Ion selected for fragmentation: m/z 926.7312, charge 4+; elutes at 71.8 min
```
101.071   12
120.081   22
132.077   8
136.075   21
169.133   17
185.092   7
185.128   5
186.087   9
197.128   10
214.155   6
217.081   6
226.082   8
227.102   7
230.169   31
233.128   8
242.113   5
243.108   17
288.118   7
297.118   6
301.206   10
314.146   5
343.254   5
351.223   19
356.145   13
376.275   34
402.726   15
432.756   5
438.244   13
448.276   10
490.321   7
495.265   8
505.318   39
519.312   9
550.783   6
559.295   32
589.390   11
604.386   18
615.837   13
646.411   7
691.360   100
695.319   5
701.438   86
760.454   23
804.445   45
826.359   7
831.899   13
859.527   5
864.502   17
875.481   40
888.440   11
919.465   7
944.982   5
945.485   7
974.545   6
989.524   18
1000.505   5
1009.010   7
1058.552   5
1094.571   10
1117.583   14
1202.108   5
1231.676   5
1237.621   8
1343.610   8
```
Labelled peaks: 101.071 (Q immonium), 120.081 (F immonium), 136.075 (Y immonium), 169.133 (int. PV-CO), 185.128 (int. IA), 186.087 (int. AN), 197.128 (int. PV), 217.081 (int. TD), 230.169 (intact tag), 243.108 (int. NQ), 288.118 (int. ATD), 301.206 (b1), 314.146 (int. ANQ), 351.223 (y4++), 376.275 (y1), 432.756 (y5++), 448.276 (b2), 505.318 (y2), 519.312 (b3), 604.386 (y3), 691.360 (b5), 701.438 (y4), 804.445 (b6), 831.899 (y13++), 864.502 (y5), 875.481 (b7), 888.440 (y14++), 944.982 (y15++), 945.485 (y15++ M+1), 989.524 (b8), 1000.505 (y16-NH3++), 1009.010 (y16++), 1058.552 (y17++), 1117.583 (b9), 1202.108 (y20++), 1237.621 (y21++)
Matches:
1. (+229.16)-AFAGDIANQLATDAVQILGGNGFNTEYPVEK(+229.16), carrying a sodium ion in place of a proton (+21.982 Da) at an undetermined site (confidence 90%)
Protein: Medium-chain specific acyl-CoA dehydrogenase, mitochondrial (ACADM, P11310); Taxon: Homo sapiens; Neutral mass: 3702.896 Da

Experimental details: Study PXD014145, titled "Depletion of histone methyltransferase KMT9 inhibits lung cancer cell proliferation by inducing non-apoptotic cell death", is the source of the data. The biological material was derived from Homo sapiens. Cells lysed in RapiGest/HEPES, reduced (DTT), alkylated (iodoacetamide), two-step trypsin digestion, iST desalting, TMT-10plex labelling, high-pH reversed-phase fractionation; nanoLC C18 on Q Exactive Plus, DDA top-10. Sample conditions: strain: A549; material: cells; time: 3 days after transfection; medium: DMEM with 10% fetal calf serum; mixed conditions: siControl and siKMT9alpha knock-down, 4 replicates each. Digestion was done with trypsin. Precursor fragmentation: HCD.